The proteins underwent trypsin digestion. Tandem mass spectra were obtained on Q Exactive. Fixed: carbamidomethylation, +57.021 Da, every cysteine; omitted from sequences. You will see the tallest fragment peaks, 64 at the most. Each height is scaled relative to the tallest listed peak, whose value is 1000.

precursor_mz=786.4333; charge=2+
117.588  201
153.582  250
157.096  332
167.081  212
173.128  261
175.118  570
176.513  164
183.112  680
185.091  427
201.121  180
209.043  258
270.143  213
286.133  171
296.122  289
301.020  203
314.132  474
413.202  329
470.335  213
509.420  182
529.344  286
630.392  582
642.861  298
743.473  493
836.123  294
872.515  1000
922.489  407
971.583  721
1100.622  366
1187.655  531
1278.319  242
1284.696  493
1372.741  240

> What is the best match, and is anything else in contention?
* VTSPSEVELTGALIR [99%]

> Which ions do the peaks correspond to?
[(872.515, "y8"), (971.583, "y9"), (183.112, "b2-H2O"), (630.392, "y6"), (175.118, "y1"), (1187.655, "y11"), (1284.696, "y12"), (743.473, "y7"), (314.132, "int(PSE)"), (185.091, "int(SP)"), (1100.622, "y10"), (157.096, "int(SP-CO)"), (413.202, "int(PSEV)"), (642.861, "y12++"), (296.122, "int(PSE-H2O)"), (529.344, "y5"), (173.128, "a2"), (270.143, "b3-H2O"), (167.081, "int(SP-H2O)"), (201.121, "b2")]